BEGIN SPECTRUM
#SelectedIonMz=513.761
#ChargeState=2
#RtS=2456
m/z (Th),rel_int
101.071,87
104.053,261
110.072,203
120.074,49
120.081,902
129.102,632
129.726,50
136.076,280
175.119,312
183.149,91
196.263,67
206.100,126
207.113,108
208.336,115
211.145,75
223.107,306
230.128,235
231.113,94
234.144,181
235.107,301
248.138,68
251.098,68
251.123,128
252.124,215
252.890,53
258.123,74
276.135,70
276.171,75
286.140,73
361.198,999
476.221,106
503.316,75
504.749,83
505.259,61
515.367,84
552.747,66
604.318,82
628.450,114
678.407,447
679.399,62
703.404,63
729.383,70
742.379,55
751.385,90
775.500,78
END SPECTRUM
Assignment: QFFKDWR (98%)
Intensity explained: 37% | Bonds covered: 5 of 6 | Source protein: Scinderin (SCIN, Q9Y6U3) | Position in protein: 342-348 | Neutral mass: 1025.507 Da | Residues whose order the peaks leave open: Q1-F2
Matched peaks: 361.198 (y2); 120.081 (immonium F); 175.119 (y1); 476.221 (y3); 751.385 (y5); 101.071 (a1); 504.749 (precursor-H2O²⁺); 604.318 (y4); 258.123 (b2-H2O); 276.135 (b2); 248.138 (a2)

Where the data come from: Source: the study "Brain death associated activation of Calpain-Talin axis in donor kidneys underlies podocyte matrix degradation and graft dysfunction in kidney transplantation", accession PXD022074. Species sampled: Homo sapiens. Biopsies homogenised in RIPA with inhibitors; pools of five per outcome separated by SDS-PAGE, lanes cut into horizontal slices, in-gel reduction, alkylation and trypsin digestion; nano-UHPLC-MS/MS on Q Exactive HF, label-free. Conditions of this sample: run type: fraction series; material: kidney cortex biopsy, pooled; fraction: gel slice 09. Peptides were generated by digestion with trypsin. Instrument used: Q Exactive HF.